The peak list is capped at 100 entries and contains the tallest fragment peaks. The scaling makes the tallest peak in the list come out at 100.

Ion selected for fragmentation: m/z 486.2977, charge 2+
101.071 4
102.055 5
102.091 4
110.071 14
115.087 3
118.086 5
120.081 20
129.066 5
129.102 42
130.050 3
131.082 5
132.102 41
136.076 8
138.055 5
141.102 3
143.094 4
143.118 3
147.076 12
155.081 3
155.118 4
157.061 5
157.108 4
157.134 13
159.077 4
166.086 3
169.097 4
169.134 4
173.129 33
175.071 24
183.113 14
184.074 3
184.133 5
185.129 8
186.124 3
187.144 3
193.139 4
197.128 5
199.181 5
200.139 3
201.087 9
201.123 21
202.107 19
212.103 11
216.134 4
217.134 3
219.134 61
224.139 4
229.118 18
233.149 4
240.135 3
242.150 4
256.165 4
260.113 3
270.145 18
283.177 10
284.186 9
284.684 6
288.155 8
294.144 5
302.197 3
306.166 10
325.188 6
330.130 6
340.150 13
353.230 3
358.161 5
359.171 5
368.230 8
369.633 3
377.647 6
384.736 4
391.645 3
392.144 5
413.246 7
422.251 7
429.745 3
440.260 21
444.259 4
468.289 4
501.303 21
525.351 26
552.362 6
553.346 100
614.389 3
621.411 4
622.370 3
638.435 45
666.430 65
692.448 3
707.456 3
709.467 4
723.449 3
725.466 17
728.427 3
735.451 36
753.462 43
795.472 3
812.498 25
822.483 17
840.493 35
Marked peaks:
132.102 → y1
147.076 → int SS-CO
157.061 → int SS-H2O
169.134 → int PV-CO
175.071 → int SS
197.128 → int PV
201.123 → y2-H2O
219.134 → y2
288.155 → y3-H2O
306.166 → y3
353.230 → b3
368.230 → b7-H2O²⁺
422.251 → b4-H2O
440.260 → b4
525.351 → a5
553.346 → b5
638.435 → a6
666.430 → b6
725.466 → a7
735.451 → b7-H2O
753.462 → b7
812.498 → a8
822.483 → b8-H2O
840.493 → b8
Proposed peptide: RPVSIISSI
Assignment confidence: near certain
Calculated mass: 970.5811 Da
Matched intensity: 55%
Bonds covered: 6 of 8
Residues the ladder does not order: R1-V3

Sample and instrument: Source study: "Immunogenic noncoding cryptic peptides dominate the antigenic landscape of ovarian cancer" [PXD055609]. The sample comes from Homo sapiens. The sample: clinical group: metastatic ovarian cancer; extract: HLA class I immunopeptidome. Digestion enzyme: none used. Fragment spectra were generated by HCD and measured on Orbitrap Eclipse.